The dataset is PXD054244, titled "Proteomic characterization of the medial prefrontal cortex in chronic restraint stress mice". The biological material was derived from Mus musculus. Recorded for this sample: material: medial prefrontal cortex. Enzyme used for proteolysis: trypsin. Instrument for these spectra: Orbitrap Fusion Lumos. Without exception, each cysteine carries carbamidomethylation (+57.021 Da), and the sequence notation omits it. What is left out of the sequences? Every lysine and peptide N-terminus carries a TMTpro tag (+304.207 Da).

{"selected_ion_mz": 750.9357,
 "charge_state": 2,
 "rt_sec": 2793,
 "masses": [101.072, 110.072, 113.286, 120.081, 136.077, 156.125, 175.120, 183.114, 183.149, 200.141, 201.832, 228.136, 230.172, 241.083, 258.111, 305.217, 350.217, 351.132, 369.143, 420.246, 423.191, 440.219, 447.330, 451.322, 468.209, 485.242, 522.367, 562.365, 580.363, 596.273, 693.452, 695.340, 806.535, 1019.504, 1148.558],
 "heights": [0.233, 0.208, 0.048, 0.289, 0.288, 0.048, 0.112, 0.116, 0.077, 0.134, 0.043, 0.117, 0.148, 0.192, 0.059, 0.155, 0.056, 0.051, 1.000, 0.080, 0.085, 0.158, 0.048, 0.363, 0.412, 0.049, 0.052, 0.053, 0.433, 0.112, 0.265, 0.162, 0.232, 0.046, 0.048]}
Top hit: DQM(ox)ILEK
Confidence in the match: confident, 99%
Chemical formula: C53[13C]14H115N11[15N]4O20S; Error: +3.6 ppm; Bonds covered: 5 of 6; Neutral mass: 1499.857 Da
Peak assignments:
y1: 451.322
y2: 580.363
y3: 693.452
y4: 806.535
b1: 420.246
b3: 695.340
imm Q: 101.072
tag ion: 305.217